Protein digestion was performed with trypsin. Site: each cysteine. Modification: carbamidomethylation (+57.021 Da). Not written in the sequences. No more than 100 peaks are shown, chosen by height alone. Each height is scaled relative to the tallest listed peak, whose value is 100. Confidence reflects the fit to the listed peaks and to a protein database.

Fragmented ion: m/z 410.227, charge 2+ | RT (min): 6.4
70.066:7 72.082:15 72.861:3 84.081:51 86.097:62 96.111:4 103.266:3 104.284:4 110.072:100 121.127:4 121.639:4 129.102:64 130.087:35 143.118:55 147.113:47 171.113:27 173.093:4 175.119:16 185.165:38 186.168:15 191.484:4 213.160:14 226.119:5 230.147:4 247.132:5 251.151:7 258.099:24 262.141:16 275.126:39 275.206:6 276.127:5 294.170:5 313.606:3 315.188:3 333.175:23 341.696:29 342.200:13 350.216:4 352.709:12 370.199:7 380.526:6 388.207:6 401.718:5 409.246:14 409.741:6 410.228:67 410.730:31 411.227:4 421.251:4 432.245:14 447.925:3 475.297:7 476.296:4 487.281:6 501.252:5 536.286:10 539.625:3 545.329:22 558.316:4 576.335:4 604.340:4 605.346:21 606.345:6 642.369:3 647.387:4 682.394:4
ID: HHLVADK, confident
PTMs: none
Formula: C36H58N12O10
Monoisotopic mass: 818.4399 Da
Matched intensity: 77%
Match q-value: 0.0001
Neutral mass: 818.439 Da
Stretches of unproven order: none
Labelled peaks:
147.113,y1
262.141,y2
333.175,y3
432.245,y4
545.329,y5
682.394,y6
341.696,y6^2
275.126,b2
388.207,b3
487.281,b4
558.316,b5
129.102,y1-H2O
130.087,y1-NH3
370.199,b3-H2O
247.132,a2
401.718,parent-NH3^2
410.228,parent^2
143.118,int. VA-CO
171.113,int. VA
185.165,int. LV-CO
213.160,int. LV
251.151,int. HL
350.216,int. HLV
72.082,imm V
84.081,imm K-NH3
86.097,imm L/I
110.072,imm H
276.127,b2 M+1
342.200,y6^2 M+1
410.730,parent^2 M+1